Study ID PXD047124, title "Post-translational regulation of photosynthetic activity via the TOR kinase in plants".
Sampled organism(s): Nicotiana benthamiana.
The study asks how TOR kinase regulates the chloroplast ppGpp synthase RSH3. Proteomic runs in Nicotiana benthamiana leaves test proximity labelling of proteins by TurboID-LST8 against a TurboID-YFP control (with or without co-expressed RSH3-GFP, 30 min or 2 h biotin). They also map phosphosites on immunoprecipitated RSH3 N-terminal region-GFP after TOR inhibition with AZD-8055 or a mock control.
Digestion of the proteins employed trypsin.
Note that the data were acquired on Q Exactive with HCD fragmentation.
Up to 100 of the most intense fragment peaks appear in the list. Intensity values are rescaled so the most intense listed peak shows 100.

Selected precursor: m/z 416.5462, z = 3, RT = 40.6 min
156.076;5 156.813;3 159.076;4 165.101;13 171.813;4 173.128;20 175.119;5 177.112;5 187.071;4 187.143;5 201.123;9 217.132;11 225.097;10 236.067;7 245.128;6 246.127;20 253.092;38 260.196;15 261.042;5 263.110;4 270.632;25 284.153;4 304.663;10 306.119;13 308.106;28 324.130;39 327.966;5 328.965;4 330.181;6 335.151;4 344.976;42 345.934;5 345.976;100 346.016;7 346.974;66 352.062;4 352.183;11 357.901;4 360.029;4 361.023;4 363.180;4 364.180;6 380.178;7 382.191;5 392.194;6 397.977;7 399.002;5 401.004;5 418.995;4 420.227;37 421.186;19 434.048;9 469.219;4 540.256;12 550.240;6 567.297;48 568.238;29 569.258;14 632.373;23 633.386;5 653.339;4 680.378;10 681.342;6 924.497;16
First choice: ADHPFLFC(cam)IK
Certainty: 0.99
Molecular formula: C59H86N14O14S
Mass error: -0.1 ppm
Intensity explained: 26%
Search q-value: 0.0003
From protein: Ovalbumin (SERPINB14, P01012)
Location: 361-370
Residues whose order the peaks leave open: A1-D2, I9-K10
Marked peaks:
a2	159.076
b2	187.071
y2	260.196
y4++	284.153
b3-H2O	306.119
b3	324.130
y3	420.227
b4	421.186
b5-H2O	550.240
y4	567.297
a6	653.339
y5	680.378
b6	681.342
y7	924.497